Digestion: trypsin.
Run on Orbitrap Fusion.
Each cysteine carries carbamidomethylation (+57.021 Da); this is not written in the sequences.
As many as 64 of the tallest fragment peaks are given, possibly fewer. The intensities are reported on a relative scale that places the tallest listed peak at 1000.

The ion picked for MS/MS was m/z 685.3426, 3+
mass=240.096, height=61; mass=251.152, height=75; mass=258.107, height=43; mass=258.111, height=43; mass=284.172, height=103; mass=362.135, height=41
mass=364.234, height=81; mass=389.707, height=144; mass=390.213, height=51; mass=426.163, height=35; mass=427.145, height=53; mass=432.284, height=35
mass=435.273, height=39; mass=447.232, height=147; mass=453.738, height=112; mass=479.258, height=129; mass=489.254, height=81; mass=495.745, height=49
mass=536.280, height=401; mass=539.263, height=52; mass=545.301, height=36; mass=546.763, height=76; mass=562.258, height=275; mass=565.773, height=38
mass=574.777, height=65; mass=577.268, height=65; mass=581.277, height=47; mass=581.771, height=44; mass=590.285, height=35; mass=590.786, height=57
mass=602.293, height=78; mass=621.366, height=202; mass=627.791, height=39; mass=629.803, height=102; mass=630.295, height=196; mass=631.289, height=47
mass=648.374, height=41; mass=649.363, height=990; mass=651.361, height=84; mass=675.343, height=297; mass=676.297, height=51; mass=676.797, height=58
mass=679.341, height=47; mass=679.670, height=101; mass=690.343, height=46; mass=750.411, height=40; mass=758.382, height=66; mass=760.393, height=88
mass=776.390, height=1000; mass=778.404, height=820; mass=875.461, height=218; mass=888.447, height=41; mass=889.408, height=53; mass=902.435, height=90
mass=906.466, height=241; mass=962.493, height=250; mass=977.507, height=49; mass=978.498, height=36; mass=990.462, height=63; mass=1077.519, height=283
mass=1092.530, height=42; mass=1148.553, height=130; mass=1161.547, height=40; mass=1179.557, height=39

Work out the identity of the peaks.
776.390 -> y(6), 649.363 -> b(6), 778.404 -> b(7), 536.280 -> b(5), 675.343 -> y(5), 1077.519 -> y(9), 562.258 -> y(4), 962.493 -> y(8), 906.466 -> b(8), 875.461 -> y(7), 621.366 -> a(6), 630.295 -> y(11)-NH3^2, 447.232 -> y(3), 389.707 -> b(7)^2, 1148.553 -> y(10), 479.258 -> b(4), 453.738 -> b(8)^2, 284.172 -> y(2), 629.803 -> y(11)-H2O^2, 679.670 -> parent-NH3^3, 902.435 -> y(16)^2, 760.393 -> b(7)-H2O, 364.234 -> b(3), 489.254 -> b(9)^2, 546.763 -> b(10)^2, 251.152 -> b(2), 758.382 -> y(6)-H2O, 574.777 -> y(10)^2, 240.096 -> internal EQ-H2O, 539.263 -> y(9)^2, 977.507 -> b(9), 581.277 -> b(11)-H2O^2, 679.341 -> parent-H2O^3, 690.343 -> b(13)^2, 581.771 -> b(11)-NH3^2, 258.107 -> internal EQ, 1092.530 -> b(10), 888.447 -> b(8)-H2O, 1161.547 -> b(11)-H2O, 750.411 -> a(7), 1179.557 -> b(11), 565.773 -> y(10)-H2O^2, 590.285 -> b(11)^2

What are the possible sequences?
- HLLN(deam)GIEQADSVTIDYHK (very high, 99%)

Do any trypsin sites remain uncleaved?
No.

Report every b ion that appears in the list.
b2, b3, b4, b5, b6, b7, b8, b9, b10, b11 and b13.